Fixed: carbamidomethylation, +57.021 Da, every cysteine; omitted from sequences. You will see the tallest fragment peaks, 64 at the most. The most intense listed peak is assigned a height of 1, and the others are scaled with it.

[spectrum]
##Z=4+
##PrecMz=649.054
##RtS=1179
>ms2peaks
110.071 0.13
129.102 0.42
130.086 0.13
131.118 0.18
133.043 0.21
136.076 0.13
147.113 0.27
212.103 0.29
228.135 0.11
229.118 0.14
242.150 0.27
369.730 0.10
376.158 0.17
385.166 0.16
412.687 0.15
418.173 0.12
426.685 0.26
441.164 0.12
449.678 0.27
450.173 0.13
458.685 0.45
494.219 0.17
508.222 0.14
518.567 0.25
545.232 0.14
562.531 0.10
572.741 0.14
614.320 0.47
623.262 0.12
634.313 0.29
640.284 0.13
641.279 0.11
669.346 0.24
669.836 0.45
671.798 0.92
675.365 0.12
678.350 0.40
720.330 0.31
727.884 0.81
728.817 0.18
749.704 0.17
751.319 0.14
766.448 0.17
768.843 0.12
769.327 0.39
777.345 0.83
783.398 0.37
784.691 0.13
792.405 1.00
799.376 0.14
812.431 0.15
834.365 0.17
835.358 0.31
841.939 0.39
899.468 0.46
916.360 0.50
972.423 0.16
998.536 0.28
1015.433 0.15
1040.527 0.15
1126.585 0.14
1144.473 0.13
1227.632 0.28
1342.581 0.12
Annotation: y1 +K 147.113; y6 720.330; y7 +N[+0.9840] 835.358; y8 +H 972.423; y10^2+ +CL 623.262; y11 +P 1342.581; y11^2+ 671.798; y12^2+ +N 728.817; y13^2+ +P 777.345; y13^3+ 518.567; y14^2+ +N 834.365; y20^3+ 784.691; b2 +LQ 242.150; b7 766.448; b9 +CN 1040.527; y1-18 129.102; y1-17 130.086; y13-17^2+ 768.843; immonium H 110.071; immonium C(cam) 133.043
Likeliest peptide: LQKPEGLCNPNPCLHN[+0.9840]GVCEQK, 98%
Modified residues: deamidation on N16
Share of listed intensity explained: 32%
Backbone bonds with an ion: 11 of 21
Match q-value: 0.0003
Protein match: trypsin (A0A8D3AIM7)
Location: 41-62
Stretches of unproven order: L1-Q2, K3-L7, C13-L14, G17-Q21

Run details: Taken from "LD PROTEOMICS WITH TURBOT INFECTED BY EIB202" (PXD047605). The biological source of the sample is Scophthalmus maximus. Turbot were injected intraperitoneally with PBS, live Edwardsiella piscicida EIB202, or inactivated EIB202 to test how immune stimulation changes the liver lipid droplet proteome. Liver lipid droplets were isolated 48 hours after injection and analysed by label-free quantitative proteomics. Digestion protease: trypsin. These are HCD spectra acquired on Q Exactive HF.